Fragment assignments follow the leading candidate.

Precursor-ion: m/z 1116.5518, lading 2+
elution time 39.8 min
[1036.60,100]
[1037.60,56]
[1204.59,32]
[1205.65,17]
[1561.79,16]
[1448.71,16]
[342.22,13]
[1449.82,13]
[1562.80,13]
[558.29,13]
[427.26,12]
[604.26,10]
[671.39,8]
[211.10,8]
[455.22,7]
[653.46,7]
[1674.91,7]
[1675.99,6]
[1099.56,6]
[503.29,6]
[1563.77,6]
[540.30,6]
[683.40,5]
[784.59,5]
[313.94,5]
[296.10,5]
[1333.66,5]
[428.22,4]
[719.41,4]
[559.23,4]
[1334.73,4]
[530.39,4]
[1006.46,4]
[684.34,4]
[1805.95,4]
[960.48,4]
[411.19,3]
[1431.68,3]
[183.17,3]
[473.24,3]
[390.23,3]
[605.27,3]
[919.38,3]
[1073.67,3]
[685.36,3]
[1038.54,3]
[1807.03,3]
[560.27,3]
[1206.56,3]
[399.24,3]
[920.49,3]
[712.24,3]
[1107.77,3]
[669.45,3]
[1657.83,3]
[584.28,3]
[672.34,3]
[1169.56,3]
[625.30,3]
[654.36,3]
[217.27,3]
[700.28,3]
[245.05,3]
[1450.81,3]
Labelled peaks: 390.23 = y3 +NEK, 503.29 = y4 +L, 604.26 = y5 +T, 719.41 = y6 +D, 919.38 = y8 +SL, 1006.46 = y9 +S, 1204.59 = y11 +PT, 1333.66 = y12 +E, 1448.71 = y13 +D, 1561.79 = y14 +L, 1674.91 = y15 +I, 1805.95 = y16 +M, 427.26 = b4, 558.29 = b5 +M, 671.39 = b6 +I, 784.59 = b7 +L, 1431.68 = y13-NH3, 1657.83 = y15-NH3, 296.10 = b3-H2O, 540.30 = b5-H2O, 653.46 = b6-H2O, 399.24 = a4, 530.39 = a5, 428.22 = b4 isotope, 559.23 = b5 isotope, 605.27 = y5 isotope, 672.34 = b6 isotope, 1205.65 = y11 isotope, 1334.73 = y12 isotope, 1449.82 = y13 isotope, 1562.80 = y14 isotope, 1675.99 = y15 isotope, 1807.03 = y16 isotope
Top hit: DTPIMILDEPTSSLDTLNEK (0.99)
Monoisotopic mass: 2231.0879 Da | Matched intensity: 48% | Cleavages seen: 12 of 19 | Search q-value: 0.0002 | Measured neutral mass: 2231.089 Da | Stretches of unproven order: D1-I4, P10-T11, S13-L14, N18-K20

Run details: The sample: organism: enrichment culture (Acetobacterium wieringae and Comamonas sp.); material: cells; medium: H2/bicarbonate minimal medium; treatment: no isoprene; time: 10 days. Digestion enzyme: trypsin. Fragmentation: HCD; instrument: Orbitrap Fusion Lumos. Fragment tolerance: 0.5 m/z.